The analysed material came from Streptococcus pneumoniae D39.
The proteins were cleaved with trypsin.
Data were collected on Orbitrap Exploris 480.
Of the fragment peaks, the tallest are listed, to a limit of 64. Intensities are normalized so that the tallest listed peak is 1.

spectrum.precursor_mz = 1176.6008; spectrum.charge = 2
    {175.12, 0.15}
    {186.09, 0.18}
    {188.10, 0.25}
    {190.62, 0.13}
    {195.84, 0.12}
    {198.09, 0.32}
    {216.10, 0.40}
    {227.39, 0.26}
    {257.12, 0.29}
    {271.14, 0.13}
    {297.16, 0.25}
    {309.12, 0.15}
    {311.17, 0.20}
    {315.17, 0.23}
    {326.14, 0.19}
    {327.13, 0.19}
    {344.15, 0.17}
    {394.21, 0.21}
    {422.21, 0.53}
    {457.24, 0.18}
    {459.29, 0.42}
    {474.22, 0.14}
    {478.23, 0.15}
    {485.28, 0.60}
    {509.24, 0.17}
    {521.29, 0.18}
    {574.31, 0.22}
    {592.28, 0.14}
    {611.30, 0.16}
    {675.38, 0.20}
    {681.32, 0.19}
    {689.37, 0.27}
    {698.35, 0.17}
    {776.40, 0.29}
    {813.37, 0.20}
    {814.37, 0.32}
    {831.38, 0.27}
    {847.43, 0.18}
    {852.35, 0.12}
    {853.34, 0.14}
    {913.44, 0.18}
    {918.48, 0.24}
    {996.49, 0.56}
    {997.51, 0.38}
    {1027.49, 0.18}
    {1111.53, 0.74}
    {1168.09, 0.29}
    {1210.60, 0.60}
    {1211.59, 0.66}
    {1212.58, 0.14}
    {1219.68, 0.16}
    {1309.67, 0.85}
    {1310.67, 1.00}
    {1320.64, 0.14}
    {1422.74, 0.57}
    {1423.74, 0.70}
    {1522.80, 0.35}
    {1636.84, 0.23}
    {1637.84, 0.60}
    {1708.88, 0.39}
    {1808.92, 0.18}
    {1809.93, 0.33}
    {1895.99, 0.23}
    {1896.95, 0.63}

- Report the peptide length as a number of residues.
  The peptide has 23 residues.

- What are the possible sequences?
  - QGASLSTADVIVVDSSFTDQALK [very strong, 99%]

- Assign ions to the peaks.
  b2 at 186.09 | int(GAS-H2O) at 198.09 | int(GAS) at 216.10 | b3 at 257.12 | b4-H2O at 326.14 | b4-NH3 at 327.13 | b4 at 344.15 | b5 at 457.24 | y4 at 459.29 | y5 at 574.31 | y6 at 675.38 | b8-H2O at 698.35 | b9-H2O at 813.37 | b9 at 831.38 | b10-NH3 at 913.44 | y9 at 996.49 | y10 at 1111.53 | prec-NH3 2+ at 1168.09 | y11 at 1210.60 | y11 isotope at 1211.59 | y12 at 1309.67 | y12 isotope at 1310.67 | y13 at 1422.74 | y13 isotope at 1423.74 | y15 at 1636.84 | y17 at 1808.92 | y17 isotope at 1809.93 | y18 at 1895.99

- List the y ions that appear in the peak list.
  y4, y5, y6, y9, y10, y11, y12, y13, y15, y17 and y18.